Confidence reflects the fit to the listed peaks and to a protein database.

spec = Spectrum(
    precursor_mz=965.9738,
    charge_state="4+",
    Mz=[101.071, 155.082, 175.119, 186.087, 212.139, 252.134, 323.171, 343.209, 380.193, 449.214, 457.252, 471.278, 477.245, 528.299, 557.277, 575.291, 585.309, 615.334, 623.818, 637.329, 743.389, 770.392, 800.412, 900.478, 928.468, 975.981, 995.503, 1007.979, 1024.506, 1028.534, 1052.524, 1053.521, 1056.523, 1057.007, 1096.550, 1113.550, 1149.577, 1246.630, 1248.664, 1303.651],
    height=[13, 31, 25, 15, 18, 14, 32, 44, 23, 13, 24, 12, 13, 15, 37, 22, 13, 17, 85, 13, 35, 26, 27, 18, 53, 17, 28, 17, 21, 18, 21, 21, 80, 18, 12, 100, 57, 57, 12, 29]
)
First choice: [+229.1629]-GPSGSQGQQGPPQGSLGPPPQGGM[+15.9949]QGPPGPQGQQNPAR
Estimated probability: 99%
Elemental formula: C158[13C]4H255N52[15N]O55S | Monoisotopic mass: 3859.8611 Da | Precursor mass error: +1.3 ppm | Matched intensity: 87% | Bonds covered: 19 of 37 | Protein match: WD repeat domain 33 (Wdr33, A0ABK0M1Z4) | Taxon: Rattus norvegicus
Fragment ions:
- Q immonium, 101.071
- GP internal, 155.082
- y1, 175.119
- QG internal, 186.087
- GPP internal, 252.134
- PPQ internal, 323.171
- y3, 343.209
- QGPP internal, 380.193
- y4, 457.252
- b3, 471.278
- PPPQG internal, 477.245
- b4, 528.299
- y11²⁺, 575.291
- y5, 585.309
- b5, 615.334
- y12²⁺, 623.818
- b6, 743.389
- y7, 770.392
- b7, 800.412
- a8, 900.478
- b8, 928.468
- y20-CH4SO²⁺, 975.981
- y9, 995.503
- y20²⁺, 1007.979
- a9, 1028.534
- y10, 1052.524
- y10 isotope, 1053.521
- b9, 1056.523
- b10, 1113.550
- y11, 1149.577
- y12, 1246.630
- y13, 1303.651

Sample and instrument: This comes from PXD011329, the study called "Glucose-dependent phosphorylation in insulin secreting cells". Source species: Rattus norvegicus. Experimental condition: strain: INS-1E; material: cell lysate; medium: Krebs-Ringer bicarbonate HEPES buffer; extract: TiO2 phosphopeptide-enriched; multiplexed conditions: high glucose 16.7 mM and low glucose 2.5 mM at 5, 30 and 60 min. The protease here was trypsin. The experiment used LTQ Orbitrap Elite as its mass spectrometer.